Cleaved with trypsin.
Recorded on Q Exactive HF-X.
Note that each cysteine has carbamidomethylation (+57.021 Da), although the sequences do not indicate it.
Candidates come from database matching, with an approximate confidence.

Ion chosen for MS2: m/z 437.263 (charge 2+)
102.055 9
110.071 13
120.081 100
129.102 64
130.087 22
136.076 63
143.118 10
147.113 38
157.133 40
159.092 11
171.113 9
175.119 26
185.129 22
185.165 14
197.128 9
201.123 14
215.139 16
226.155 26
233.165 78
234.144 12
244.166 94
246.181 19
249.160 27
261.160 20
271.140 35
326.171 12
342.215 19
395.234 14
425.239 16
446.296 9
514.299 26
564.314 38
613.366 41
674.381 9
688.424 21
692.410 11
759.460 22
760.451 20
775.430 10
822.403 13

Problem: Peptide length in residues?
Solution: Peptide length = 8 residues.

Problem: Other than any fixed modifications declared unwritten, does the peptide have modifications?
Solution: No, there is none to report.

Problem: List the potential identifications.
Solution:
1. LFVGNVPK, probable, 95%

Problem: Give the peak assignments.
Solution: 147.113 y1; 244.166 y2; 514.299 y5; 613.366 y6; 261.160 b2; 129.102 y1-H2O; 130.087 y1-NH3; 226.155 y2-H2O; 342.215 b3-H2O; 233.165 a2; 197.128 int. VP; 271.140 int. VGN; 120.081 imm F

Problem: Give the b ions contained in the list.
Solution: b2.